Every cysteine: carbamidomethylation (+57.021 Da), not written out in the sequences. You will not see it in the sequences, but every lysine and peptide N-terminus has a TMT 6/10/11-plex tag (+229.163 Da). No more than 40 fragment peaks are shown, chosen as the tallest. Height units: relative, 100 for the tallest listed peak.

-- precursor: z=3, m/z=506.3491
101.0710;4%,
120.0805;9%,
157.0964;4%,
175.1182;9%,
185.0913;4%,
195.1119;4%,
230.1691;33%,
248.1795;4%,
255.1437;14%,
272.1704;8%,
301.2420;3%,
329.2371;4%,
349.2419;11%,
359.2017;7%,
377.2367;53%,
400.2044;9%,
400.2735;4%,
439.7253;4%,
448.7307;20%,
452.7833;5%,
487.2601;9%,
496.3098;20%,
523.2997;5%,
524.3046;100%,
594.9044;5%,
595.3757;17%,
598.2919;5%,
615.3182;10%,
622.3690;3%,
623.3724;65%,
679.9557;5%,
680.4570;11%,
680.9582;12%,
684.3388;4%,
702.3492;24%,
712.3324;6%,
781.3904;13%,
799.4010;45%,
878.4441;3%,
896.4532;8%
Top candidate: VALSALKK (fairly confident, 90%)
Monoisotopic mass: 1516.0321 Da
Precursor mass error: -4.4 ppm
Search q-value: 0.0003
Source protein: Rho-related GTP-binding protein RhoF (Rhof, Q8BYP3)
Protein's organism: Mus musculus
Neutral mass: 1516.025 Da
Order taken from the database: L3-K8
Assigned peaks:
101.0710;4% (n/a),
120.0805;9% (n/a),
157.0964;4% (n/a),
175.1182;9% (n/a),
185.0913;4% (n/a),
195.1119;4% (n/a),
230.1691;33% (whole tag),
248.1795;4% (n/a),
255.1437;14% (n/a),
272.1704;8% (n/a),
301.2420;3% (a1),
329.2371;4% (b1),
349.2419;11% (n/a),
359.2017;7% (n/a),
377.2367;53% (n/a),
400.2044;9% (n/a),
400.2735;4% (b2),
439.7253;4% (n/a),
448.7307;20% (n/a),
452.7833;5% (n/a),
487.2601;9% (n/a),
496.3098;20% (n/a),
523.2997;5% (n/a),
524.3046;100% (n/a),
594.9044;5% (y7^2),
595.3757;17% (n/a),
598.2919;5% (n/a),
615.3182;10% (n/a),
622.3690;3% (n/a),
623.3724;65% (n/a),
679.9557;5% (n/a),
680.4570;11% (n/a),
680.9582;12% (n/a),
684.3388;4% (n/a),
702.3492;24% (n/a),
712.3324;6% (n/a),
781.3904;13% (n/a),
799.4010;45% (n/a),
878.4441;3% (n/a),
896.4532;8% (n/a)

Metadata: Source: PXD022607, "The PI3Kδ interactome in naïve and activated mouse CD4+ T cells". The sample was prepared from Mus musculus. Sample conditions: material: CD4+ T cell blasts; extract: streptavidin affinity purification; mixed: p110δ-AviTag vs control pull-down, unstimulated vs TCR-stimulated. Proteolytic enzyme: trypsin. How were the spectra acquired? On Q Exactive Plus, using HCD.